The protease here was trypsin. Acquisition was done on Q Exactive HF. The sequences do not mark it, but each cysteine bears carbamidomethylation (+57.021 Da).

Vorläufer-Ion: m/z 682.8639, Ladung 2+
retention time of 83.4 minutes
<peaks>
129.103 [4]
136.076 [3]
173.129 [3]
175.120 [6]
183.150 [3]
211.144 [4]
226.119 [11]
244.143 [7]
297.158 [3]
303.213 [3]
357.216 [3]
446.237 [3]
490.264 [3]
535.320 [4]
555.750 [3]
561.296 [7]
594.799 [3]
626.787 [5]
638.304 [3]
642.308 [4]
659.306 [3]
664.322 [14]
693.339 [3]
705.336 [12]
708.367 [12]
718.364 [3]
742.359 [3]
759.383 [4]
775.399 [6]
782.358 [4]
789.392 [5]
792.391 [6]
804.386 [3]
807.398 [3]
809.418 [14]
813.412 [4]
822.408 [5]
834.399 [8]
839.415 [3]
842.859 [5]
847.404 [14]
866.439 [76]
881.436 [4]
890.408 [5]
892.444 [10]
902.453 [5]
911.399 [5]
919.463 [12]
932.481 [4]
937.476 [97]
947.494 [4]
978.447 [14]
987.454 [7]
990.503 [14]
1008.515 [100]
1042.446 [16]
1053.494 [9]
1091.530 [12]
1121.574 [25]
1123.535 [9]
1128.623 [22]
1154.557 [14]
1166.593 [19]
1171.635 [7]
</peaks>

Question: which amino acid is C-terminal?
That is arginine (R).

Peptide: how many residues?
Its length is 14 residues.

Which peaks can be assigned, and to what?
* 175.120 = y1+ +R
* 490.264 = y4+ +SVE
* 561.296 = y5+ +A
* 708.367 = y6+ +F
* 809.418 = y7+ +T
* 866.439 = y8+ +G
* 937.476 = y9+ +A
* 1008.515 = y10+ +A
* 357.216 = b4+
* 792.391 = y7-NH3+
* 919.463 = y9-H2O+
* 990.503 = y10-H2O+
* 226.119 = b3-H2O+

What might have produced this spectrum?
ATALAAGTFASVER
How sure: 99%